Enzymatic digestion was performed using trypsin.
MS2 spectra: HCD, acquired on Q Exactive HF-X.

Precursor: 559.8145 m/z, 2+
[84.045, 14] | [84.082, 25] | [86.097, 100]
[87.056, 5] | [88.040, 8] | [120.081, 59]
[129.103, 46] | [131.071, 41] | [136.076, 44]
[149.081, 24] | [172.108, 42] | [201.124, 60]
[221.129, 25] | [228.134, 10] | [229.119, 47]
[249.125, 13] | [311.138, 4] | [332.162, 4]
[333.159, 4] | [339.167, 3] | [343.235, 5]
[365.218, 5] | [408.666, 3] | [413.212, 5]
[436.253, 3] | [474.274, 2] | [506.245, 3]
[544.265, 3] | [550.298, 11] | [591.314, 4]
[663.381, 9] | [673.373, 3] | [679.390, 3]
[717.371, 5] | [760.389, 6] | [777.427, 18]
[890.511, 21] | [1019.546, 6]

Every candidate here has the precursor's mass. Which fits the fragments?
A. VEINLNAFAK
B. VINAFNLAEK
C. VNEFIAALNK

(A)
Ion types: b and y; matched: 8 for A, 1 for B and 1 for C.

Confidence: 99%
Peak identities: y3 at 365.218 | y4 at 436.253 | y5 at 550.298 | y6 at 663.381 | y7 at 777.427 | y8 at 890.511 | y9 at 1019.546 | b2 at 229.119 | y1-H2O at 129.103 | y7-NH3 at 760.389 | a2 at 201.124 | internal-IN at 228.134 | internal-NLNA at 413.212 | immonium E-H2O at 84.045 | immonium K-NH3 at 84.082 | immonium L/I at 86.097 | immonium N at 87.056 | immonium F at 120.081